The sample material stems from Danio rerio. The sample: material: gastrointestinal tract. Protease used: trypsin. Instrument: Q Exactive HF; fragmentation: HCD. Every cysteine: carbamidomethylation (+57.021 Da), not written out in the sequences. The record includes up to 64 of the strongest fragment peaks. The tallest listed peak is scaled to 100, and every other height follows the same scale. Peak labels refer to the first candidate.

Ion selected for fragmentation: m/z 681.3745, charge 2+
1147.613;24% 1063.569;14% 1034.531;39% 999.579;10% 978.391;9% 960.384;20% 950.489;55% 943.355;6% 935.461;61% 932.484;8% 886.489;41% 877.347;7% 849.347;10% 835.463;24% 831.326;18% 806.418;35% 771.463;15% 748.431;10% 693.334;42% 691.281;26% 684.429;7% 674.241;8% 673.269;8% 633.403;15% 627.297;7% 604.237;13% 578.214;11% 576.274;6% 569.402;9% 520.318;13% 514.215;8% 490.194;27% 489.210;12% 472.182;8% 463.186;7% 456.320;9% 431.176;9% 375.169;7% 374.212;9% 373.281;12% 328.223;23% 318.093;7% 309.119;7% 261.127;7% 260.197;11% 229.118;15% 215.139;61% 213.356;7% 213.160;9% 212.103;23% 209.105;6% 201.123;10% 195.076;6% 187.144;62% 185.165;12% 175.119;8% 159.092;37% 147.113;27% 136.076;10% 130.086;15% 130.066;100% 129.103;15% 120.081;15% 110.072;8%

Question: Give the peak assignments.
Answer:
175.119,y1 +R
693.334,y6
806.418,y7 +I
935.461,y8 +E
1034.531,y9 +V
1147.613,y10 +L
215.139,b2 +TL
328.223,b3 +L
187.144,a2
120.081,immonium F

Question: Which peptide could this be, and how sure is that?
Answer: TLLVEIGNAFER (almost certain, 99%)

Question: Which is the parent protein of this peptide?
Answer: RRP12-like protein (rrp12, Q4KMF4), residues 876 to 887.

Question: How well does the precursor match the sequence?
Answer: Error in ppm: -0.5 (calculated m/z 681.3748).

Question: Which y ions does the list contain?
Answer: y1, y6, y7, y8, y9 and y10.